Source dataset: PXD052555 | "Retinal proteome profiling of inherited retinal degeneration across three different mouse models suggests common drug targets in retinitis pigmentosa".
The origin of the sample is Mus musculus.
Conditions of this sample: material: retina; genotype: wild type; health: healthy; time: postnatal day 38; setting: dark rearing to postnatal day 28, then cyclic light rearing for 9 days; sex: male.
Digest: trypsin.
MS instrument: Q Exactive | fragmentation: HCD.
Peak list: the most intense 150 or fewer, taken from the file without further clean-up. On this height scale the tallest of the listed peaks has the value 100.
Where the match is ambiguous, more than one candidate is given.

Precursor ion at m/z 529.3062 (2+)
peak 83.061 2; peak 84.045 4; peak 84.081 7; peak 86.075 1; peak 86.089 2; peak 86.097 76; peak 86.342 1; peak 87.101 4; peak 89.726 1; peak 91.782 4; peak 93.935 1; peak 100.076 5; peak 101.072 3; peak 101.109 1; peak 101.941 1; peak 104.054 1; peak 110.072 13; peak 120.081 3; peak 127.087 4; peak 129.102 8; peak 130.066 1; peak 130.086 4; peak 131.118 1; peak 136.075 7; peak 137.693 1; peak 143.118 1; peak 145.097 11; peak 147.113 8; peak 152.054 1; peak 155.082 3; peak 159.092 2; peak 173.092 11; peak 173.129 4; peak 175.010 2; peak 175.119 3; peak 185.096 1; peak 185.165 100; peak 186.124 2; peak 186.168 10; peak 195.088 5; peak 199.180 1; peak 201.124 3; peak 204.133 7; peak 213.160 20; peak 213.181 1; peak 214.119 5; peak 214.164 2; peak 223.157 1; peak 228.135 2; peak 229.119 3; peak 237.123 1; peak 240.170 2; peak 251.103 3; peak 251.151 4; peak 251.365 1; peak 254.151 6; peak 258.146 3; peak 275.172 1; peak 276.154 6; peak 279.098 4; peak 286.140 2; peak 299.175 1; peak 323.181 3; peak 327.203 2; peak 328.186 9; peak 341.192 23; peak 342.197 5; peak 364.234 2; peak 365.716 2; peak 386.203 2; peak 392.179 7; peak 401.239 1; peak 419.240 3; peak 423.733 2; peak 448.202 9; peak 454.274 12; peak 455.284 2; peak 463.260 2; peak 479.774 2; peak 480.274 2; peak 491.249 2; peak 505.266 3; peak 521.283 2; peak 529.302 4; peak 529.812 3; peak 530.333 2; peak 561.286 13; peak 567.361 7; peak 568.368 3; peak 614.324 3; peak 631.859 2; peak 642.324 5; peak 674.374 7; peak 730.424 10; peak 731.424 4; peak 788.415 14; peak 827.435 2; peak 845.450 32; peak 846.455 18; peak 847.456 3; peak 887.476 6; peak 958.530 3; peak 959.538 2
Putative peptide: VIDYILHGK
Confidence in the match: confident
Modifications: none | Precursor error: +1.0 ppm | Intensity explained: 70% | Cleavages seen: 8 of 8 | Measured neutral mass: 1056.598 Da | Residues the ladder does not order: none
Marked peaks: 84.081 Imm-K-NH3 | 86.097 Imm-L/I | 87.101 Imm-L/I iso1 | 101.109 Imm-K | 110.072 Imm-H | 129.102 y1-H2O | 130.086 y1-NH3 | 136.075 Imm-Y | 147.113 y1 | 185.165 a2 | 186.124 y2-H2O | 186.168 a2 iso1 | 195.088 HG internal | 201.124 ID-CO internal | 204.133 y2 | 213.160 b2 | 214.164 b2 iso1 | 223.157 LH-CO internal | 229.119 ID internal | 251.103 DY-CO internal | 251.151 LH internal | 279.098 DY internal | 323.181 y3-H2O | 328.186 b3 | 341.192 y3 | 342.197 y3 iso1 | 364.234 ILH internal | 365.716 y6(2+) | 392.179 IDY internal | 454.274 y4 | 479.774 y8(2+) | 480.274 y8(2+) iso1 | 491.249 b4 | 505.266 IDYI internal | 529.302 precursor(2+) | 567.361 y5 | 568.368 y5 iso1 | 730.424 y6 | 731.424 y6 iso1 | 827.435 y7-H2O | 845.450 y7 | 846.455 y7 iso1 | 847.456 y7 iso2 | 958.530 y8 | 959.538 y8 iso1
Likely also present: ATVNLLGDEK (2+), giving 173.092 b2 | 276.154 y2 | 386.203 b4 | 448.202 y4 | 561.286 y5 | 674.374 y6 | 788.415 y7